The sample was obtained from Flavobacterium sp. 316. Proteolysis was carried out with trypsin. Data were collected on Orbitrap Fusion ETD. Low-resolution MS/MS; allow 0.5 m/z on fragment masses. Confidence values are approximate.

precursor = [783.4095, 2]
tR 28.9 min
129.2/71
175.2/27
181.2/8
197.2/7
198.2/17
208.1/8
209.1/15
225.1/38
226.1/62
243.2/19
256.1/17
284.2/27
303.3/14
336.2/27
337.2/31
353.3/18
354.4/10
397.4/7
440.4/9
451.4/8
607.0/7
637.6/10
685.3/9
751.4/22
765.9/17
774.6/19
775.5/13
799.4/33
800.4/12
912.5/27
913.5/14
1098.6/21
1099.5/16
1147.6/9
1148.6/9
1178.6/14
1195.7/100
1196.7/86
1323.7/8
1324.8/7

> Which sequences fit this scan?
1. QNKPWLNMNHKR: secure, 99%

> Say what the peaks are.
y1 175.2
y2 303.3
y3 440.4
y5 685.3
y6 799.4
y7 912.5
y8 1098.6
y9 1195.7
y10 1323.7
b2 243.2
y9-NH3 1178.6
b2-H2O 225.1
b2-NH3 226.1
b3-H2O 353.3
b4-NH3 451.4
prec-H2O^2+ 774.6
y6 iso1 800.4
y7 iso1 913.5
y8 iso1 1099.5
y9 iso1 1196.7
y10 iso1 1324.8

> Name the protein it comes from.
Lipoprotein (NU08_3932, A0A444VUB9, Flavobacterium anhuiense), residues 404 to 415; it is shared, with other genes numbering 2.

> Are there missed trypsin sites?
Number missed: 1, directly after K11.

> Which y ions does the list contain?
y1, y2, y3, y5, y6, y7, y8, y9 and y10.

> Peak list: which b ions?
b2.